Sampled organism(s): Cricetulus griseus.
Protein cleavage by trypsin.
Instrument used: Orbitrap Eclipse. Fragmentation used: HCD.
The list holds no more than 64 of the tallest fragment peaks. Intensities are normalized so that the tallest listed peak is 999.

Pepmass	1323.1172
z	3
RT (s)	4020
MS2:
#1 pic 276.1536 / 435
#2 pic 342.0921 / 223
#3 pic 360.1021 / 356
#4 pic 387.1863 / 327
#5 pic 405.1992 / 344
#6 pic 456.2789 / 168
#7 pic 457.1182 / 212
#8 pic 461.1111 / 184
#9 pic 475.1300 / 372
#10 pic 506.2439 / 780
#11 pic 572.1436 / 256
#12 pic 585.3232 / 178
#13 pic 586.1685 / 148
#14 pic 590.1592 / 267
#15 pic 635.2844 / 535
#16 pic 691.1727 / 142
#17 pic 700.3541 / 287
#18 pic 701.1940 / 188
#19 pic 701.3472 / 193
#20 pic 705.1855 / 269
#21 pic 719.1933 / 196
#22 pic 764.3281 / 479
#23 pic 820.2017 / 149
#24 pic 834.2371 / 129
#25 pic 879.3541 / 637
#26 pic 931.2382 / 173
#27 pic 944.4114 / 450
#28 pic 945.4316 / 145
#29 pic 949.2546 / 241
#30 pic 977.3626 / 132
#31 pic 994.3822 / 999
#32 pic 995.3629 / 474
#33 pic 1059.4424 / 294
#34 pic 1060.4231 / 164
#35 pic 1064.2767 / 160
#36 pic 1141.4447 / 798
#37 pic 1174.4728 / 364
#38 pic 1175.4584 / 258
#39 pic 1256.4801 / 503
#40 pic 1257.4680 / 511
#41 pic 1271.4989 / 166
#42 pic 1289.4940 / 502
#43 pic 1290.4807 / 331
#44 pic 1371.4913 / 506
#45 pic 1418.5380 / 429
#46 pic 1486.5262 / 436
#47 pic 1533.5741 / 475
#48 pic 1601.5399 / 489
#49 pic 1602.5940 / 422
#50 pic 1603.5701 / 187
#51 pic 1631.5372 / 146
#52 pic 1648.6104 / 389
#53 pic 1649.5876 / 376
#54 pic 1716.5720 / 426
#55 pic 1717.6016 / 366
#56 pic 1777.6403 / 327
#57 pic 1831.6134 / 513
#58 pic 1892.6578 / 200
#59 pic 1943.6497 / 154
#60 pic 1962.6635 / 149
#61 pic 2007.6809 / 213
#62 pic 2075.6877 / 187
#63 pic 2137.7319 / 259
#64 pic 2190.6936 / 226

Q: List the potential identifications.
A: VKIDEDEDDDDEDDEDDEDDDDDDFDDEETEEK
Conf.: very strong

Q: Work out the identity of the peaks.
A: y_2 276.15 | y_3 405.20 | y_4 506.24 | y_5 635.28 | y_6 764.33 | y_7 879.35 | y_8 994.38 | y_9 1141.44 | y_10 1256.48 | y_11 1371.49 | y_12 1486.53 | y_13 1601.54 | y_14 1716.57 | y_15 1831.61 | y_17 2075.69 | y_18 2190.69 | b_4 456.28 | b_5 585.32 | b_6 700.35 | b_8 944.41 | b_9 1059.44 | b_10 1174.47 | b_11 1289.49 | b_12 1418.54 | b_13 1533.57 | b_14 1648.61 | b_15 1777.64 | b_16 1892.66 | b_17 2007.68 | y_3-H2O 387.19 | y_8-NH3 977.36 | y_16-NH3 1943.65 | b_11-H2O 1271.50 | DED-H2O internal 342.09 | DED internal 360.10 | DDDD internal 461.11 | DEDD internal 475.13

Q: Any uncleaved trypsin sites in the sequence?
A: 1 skipped, after K2.